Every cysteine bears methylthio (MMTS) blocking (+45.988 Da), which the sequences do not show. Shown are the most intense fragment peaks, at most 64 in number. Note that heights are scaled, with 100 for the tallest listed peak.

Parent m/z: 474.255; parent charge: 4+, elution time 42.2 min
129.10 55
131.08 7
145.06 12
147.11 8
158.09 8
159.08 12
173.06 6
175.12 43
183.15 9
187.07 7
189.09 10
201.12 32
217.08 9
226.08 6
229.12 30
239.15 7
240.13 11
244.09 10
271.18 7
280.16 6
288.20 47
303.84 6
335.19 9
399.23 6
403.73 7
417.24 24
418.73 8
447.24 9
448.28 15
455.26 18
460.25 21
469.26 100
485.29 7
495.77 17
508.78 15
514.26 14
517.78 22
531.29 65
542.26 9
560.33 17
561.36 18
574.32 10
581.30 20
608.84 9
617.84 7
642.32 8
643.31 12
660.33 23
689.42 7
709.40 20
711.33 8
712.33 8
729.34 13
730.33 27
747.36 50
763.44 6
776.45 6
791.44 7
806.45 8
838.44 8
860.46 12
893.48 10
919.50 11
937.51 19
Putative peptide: VEKPRPETPISENEIR (99%)
PTMs: none
Elemental formula: C81H136N24O28
Order not fixed by the main ion series: V1-E2, K3-E7
Ions assigned: y1-NH3 at 158.09, y1 at 175.12, int(SE-CO) at 189.09, a2 at 201.12, int(SE) at 217.08, int(EN-H2O) at 226.08, b2 at 229.12, int(EN) at 244.09, y2-NH3 at 271.18, y2 at 288.20, y3-H2O at 399.23, y3 at 417.24, b7++ at 418.73, b8-H2O++ at 460.25, b8++ at 469.26, b9-H2O++ at 508.78, y4-NH3 at 514.26, b9++ at 517.78, y4 at 531.29, b10++ at 574.32, int(PRPET) at 581.30, b11-H2O++ at 608.84, b11++ at 617.84, y5-H2O at 642.32, y5-NH3 at 643.31, y5 at 660.33, y6-NH3 at 730.33, y6 at 747.36, b8-H2O at 919.50, b8 at 937.51

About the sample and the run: The sample under study is from Marchantia polymorpha. The enzyme used for digestion was trypsin. These are HCD spectra acquired on Orbitrap Exploris 480.